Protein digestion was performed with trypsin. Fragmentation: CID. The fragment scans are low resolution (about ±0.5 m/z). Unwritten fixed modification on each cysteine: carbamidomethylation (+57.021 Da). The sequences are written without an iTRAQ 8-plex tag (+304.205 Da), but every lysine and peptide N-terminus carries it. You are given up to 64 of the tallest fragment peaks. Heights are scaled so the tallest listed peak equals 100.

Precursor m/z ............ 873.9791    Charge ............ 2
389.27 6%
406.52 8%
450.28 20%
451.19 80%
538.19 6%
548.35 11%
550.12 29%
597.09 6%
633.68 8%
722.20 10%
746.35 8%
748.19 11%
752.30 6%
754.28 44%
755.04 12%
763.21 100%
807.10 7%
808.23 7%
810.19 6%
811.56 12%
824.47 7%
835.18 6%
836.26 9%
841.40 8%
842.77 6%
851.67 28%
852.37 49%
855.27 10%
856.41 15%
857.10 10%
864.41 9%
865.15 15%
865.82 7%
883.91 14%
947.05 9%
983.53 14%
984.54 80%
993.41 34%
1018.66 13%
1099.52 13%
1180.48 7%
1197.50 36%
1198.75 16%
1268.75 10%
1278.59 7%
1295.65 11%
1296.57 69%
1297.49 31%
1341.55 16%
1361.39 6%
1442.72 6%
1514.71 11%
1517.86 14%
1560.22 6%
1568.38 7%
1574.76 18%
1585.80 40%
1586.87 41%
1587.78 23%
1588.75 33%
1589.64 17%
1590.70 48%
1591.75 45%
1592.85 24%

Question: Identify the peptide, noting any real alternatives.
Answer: {"TNQDTEGFVK": "99%"}

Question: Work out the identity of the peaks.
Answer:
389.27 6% ?
406.52 8% ?
450.28 20% ?
451.19 80% y1
538.19 6% ?
548.35 11% ?
550.12 29% y2 or y7²⁺
597.09 6% ?
633.68 8% ?
722.20 10% ?
746.35 8% b4-NH3
748.19 11% ?
752.30 6% ?
754.28 44% y4
755.04 12% ?
763.21 100% b4
807.10 7% ?
808.23 7% ?
810.19 6% ?
811.56 12% ?
824.47 7% ?
835.18 6% ?
836.26 9% a5
841.40 8% ?
842.77 6% ?
851.67 28% ?
852.37 49% ?
855.27 10% ?
856.41 15% ?
857.10 10% ?
864.41 9% b5
865.15 15% p-H2O²⁺
865.82 7% ?
883.91 14% ?
947.05 9% ?
983.53 14% ?
984.54 80% y6
993.41 34% b6
1018.66 13% ?
1099.52 13% y7
1180.48 7% b8-NH3
1197.50 36% b8
1198.75 16% ?
1268.75 10% ?
1278.59 7% b9-H2O
1295.65 11% ?
1296.57 69% b9
1297.49 31% b9 13C
1341.55 16% y9
1361.39 6% ?
1442.72 6% ?
1514.71 11% ?
1517.86 14% ?
1560.22 6% ?
1568.38 7% ?
1574.76 18% ?
1585.80 40% ?
1586.87 41% ?
1587.78 23% ?
1588.75 33% ?
1589.64 17% ?
1590.70 48% ?
1591.75 45% ?
1592.85 24% ?

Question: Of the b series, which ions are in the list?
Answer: b4, b5, b6, b8 and b9.

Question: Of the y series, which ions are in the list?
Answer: y1, y4, y6, y7 and y9.

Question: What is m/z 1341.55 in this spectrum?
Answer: The ion observed at m/z 1341.55 is y9. It represents the last 9 residues (NQDTEGFVK), charge 1+.